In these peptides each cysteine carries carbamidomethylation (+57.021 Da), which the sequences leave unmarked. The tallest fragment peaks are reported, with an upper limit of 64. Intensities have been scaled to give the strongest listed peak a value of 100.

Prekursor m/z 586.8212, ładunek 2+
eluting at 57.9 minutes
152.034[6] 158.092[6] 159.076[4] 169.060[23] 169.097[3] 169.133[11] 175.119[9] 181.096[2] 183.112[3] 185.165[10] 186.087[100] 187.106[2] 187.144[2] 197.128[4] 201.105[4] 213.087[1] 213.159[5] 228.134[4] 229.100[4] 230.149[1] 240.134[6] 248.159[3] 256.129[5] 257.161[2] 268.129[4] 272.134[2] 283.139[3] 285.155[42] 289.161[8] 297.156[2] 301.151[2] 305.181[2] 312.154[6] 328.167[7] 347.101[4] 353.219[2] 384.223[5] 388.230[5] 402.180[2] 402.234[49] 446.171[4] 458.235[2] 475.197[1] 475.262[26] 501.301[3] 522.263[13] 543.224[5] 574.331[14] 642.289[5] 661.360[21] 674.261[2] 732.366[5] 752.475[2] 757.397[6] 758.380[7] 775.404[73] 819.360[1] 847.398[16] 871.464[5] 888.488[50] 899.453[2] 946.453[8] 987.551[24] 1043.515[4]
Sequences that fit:
- GQVINSVSVGGR (0.99)
Chemical formula: C48H85N17O17; Mass error: -2.6 ppm; Explained intensity: 69%; Backbone bonds with an ion: 9 of 11; From protein: Methanethiol oxidase (mtoX, Q5LKW0); Residues: 73-84; Species: Ruegeria pomeroyi; Measured neutral mass: 1171.628 Da
What each peak is:
* 186.087 = b2
* 775.404 = y8
* 888.488 = y9
* 285.155 = b3
* 475.262 = y5
* 987.551 = y10
* 169.060 = b2-NH3
* 661.360 = y7
* 574.331 = y6
* 185.165 = int. VI-CO
* 175.119 = y1
* 289.161 = y3
* 758.380 = y8-NH3
* 158.092 = a2
* 757.397 = y8-H2O
* 388.230 = y4
* 871.464 = y9-NH3
* 213.159 = int. VI
* 228.134 = int. QV
* 268.129 = b3-NH3
* 169.097 = int. SV-H2O
* 283.139 = int. NSV-H2O
* 187.106 = int. SV
* 301.151 = int. NSV
* 272.134 = y3-NH3
* 458.235 = y5-NH3
* 257.161 = a3

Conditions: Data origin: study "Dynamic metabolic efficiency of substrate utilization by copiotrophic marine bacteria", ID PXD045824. The study's record names Alteromonas macleodii and Ruegeria pomeroyi DSS-3. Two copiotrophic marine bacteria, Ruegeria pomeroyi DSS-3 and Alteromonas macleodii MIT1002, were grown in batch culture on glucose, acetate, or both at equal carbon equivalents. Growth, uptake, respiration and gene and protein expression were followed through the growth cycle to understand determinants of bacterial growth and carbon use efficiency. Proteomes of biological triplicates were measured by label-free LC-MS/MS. Sample details: strain: DSS-3; material: cells; medium: acetate. Peptides were generated by digestion with trypsin. Instrument used: Orbitrap Fusion.